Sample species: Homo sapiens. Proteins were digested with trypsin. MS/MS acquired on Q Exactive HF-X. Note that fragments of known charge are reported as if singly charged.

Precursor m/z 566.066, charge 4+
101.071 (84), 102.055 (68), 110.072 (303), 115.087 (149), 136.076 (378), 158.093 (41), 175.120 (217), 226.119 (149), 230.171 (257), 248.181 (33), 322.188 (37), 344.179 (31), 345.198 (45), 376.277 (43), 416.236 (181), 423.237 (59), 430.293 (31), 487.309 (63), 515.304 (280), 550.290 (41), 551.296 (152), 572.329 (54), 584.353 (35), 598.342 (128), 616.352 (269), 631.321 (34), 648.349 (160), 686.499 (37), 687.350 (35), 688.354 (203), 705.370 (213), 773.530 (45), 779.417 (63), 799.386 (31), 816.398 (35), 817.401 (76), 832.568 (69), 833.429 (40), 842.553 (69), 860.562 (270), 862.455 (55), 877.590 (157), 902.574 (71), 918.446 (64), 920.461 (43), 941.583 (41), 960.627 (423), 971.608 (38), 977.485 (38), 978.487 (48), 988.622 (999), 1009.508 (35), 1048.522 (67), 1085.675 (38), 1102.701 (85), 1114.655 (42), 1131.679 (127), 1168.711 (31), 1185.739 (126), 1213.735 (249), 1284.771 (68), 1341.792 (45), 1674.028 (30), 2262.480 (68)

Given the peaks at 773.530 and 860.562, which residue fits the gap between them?
Gap 87.032: serine (S), residue mass 87.032.

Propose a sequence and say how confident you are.
[+229.1629]-VK[+229.1629]SSQPQAGSQGPQTFR
Match probability: 99%

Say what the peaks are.
988.622: b5, 960.627: a5, 860.562: b4, 230.171: tag ion, 1213.735: b7, 175.120: y1, 705.370: y6, 648.349: y5, 551.296: y4, 226.119: int. QP, 1185.739: a7, 101.071: immonium Q, 842.553: b4-H2O, 832.568: a4, 1284.771: b8, 1048.522: y10, 423.237: y3, 773.530: b3, 1341.792: b9, 920.461: y8, 158.093: y1-NH3, 833.429: y7, 977.485: y9, 1085.675: b6, 322.188: y2, 686.499: b2, 816.398: y7-NH3, 631.321: y5-NH3

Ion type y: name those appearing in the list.
y1, y2, y3, y4, y5, y6, y7, y8, y9 and y10.

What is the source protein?
RING-type E3 ubiquitin-protein ligase PPIL2 (PPIL2, Q13356), residues 461 to 477.